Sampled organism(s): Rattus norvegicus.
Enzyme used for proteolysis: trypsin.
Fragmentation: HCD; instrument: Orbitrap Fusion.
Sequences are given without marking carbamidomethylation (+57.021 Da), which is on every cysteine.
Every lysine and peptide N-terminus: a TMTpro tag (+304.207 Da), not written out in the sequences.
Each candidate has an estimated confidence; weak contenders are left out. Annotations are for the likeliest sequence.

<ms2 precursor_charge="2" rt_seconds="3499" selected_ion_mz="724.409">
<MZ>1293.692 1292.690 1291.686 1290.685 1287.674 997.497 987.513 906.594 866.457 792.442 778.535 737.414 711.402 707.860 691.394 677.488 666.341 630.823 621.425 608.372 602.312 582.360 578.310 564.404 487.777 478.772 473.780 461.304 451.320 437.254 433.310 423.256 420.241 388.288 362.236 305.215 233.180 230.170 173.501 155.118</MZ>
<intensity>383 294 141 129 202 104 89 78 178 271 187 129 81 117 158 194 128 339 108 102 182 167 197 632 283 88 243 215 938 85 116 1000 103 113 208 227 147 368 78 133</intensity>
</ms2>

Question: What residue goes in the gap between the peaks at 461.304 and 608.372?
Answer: The match is phenylalanine (F): gap 147.068, residue mass 147.068.

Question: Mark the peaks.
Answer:
intact tag: 305.22
b1: 362.24
a2: 433.31
y1: 451.32
b2: 461.30
y2: 582.36
b3: 608.37
y3: 711.40
b4: 737.41
b5: 866.46
y5: 987.51
b6: 997.50

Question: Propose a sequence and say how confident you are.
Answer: GVFEEMK
Certainty: firm, 99%
Could also be: none close